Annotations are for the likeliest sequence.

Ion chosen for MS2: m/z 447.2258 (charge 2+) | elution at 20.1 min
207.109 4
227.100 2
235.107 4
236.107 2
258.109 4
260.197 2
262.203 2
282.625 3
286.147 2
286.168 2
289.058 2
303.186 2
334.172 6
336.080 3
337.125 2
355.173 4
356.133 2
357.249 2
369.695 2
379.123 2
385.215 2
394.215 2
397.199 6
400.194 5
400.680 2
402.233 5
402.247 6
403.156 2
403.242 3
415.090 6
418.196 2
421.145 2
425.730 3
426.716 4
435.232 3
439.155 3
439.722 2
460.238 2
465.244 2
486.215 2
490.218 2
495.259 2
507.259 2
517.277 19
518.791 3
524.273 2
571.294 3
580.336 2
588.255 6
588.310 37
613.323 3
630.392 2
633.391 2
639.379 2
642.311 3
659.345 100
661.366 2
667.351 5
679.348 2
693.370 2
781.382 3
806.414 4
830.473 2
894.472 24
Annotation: 207.109 is a(2) | 235.107 is b(2) | 258.109 is int. AAD | 286.147 is y(2)-NH3 | 385.215 is y(3)-NH3 | 402.247 is y(3) | 517.277 is y(4) | 588.310 is y(5) | 659.345 is y(6) | 806.414 is y(7)
Proposed peptides:
* SFAADVQR (confident)
PTMs: none | Molecular formula: C38H60N12O13 | Monoisotopic mass: 892.4403 Da | Mass error: -3.6 ppm | Matched intensity: 51% | Bond coverage: 5 of 7 | From protein: Bifunctional protein PutA (putA, A0A0H3C5Q1) | Position in protein: 956-963 | Species: Caulobacter vibrioides | Precursor neutral mass: 892.437 Da | Residues whose order the peaks leave open: V6-R8

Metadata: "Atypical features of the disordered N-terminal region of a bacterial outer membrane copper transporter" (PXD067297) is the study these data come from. The origin of the sample is Caulobacter vibrioides NA1000. Sample details: strain: NA1000; medium: PYE. Enzymatic digestion was performed using trypsin. Instrument of acquisition: timsTOF Pro.